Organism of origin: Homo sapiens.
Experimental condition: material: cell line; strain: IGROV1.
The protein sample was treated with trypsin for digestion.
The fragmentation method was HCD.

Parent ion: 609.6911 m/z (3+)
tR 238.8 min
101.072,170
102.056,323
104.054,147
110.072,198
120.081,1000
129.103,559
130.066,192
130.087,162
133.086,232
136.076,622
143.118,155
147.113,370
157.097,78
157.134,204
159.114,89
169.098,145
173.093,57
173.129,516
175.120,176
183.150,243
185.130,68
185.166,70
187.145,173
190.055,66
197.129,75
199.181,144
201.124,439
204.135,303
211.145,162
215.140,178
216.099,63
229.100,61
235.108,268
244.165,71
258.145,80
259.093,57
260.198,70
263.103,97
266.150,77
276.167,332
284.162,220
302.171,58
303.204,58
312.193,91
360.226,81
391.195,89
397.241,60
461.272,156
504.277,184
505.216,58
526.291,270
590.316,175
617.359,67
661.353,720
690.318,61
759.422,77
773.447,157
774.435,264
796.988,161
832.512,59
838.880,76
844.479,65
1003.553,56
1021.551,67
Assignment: LSTLPITVDILAETGVGK
Confidence in the match: 0.99
Mods: none
Molecular formula: C82H143N19O27
Calculated mass: 1826.0401 Da
Mass error: +6.2 ppm
Matched intensity: 42%
Bonds covered: 10 of 17
From protein: Elongin-A (ELOA, Q14241)
Location: 33-50
Precursor neutral mass: 1826.051 Da
Residues whose order the peaks leave open: L1-S2, L4-I10
Fragment ions: 102.06: Imm-E | 129.10: y1-H2O | 130.09: y1-NH3 | 147.11: y1 | 173.13: a2 | 201.12: b2 | 204.14: y2 | 258.15: internal TGV | 284.16: b3-H2O | 302.17: b3 | 303.20: y3 | 312.19: internal TLP | 360.23: y4 | 397.24: b4-H2O | 461.27: y5 | 526.29: internal PITVD | 590.32: y6 | 661.35: y7 | 774.44: y8